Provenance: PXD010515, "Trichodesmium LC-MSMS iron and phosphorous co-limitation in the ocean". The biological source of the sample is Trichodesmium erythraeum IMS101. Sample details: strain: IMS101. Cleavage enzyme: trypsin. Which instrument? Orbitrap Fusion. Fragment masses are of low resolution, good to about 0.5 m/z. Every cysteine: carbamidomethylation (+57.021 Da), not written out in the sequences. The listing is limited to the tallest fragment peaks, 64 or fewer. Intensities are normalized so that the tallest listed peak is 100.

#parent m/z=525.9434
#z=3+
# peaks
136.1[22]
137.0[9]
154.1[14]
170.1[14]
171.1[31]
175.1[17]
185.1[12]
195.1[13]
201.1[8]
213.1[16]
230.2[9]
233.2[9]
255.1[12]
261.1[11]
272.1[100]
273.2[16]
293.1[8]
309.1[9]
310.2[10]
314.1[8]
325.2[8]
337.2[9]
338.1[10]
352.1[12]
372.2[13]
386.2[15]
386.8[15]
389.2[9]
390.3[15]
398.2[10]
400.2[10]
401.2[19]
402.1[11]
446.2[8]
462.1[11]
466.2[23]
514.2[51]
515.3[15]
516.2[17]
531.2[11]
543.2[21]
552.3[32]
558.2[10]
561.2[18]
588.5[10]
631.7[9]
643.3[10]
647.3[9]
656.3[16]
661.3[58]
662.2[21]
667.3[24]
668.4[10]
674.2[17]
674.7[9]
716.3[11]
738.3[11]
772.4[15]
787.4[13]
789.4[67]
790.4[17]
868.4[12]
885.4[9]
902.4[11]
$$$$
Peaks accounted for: Y immonium (136.1) | y1 (175.1) | y3(2+) (201.1) | y2-NH3 or a4 (255.1) | y2 (272.1) | b5 (398.2) | y3 (401.2) | y4 (514.2) | y4 M+1 (515.3) | b6-H2O (543.2) | b6 (561.2) | b11(2+) (588.5) | y5-H2O (643.3) | y10(2+) (647.3) | b7-H2O (656.3) | y5 (661.3) | y5 M+1 (662.2) | b7 (674.2) | y6-NH3 (772.4) | b8 (787.4) | y6 (789.4) | y6 M+1 (790.4) | y7 (902.4)
Match: AGGPDYLLQFLEPR - 99%
Mods: none; Monoisotopic mass: 1574.8093 Da; Bond coverage: 10 of 13; Precursor neutral mass: 1574.808 Da; Order not shown by the fragments: A1-P4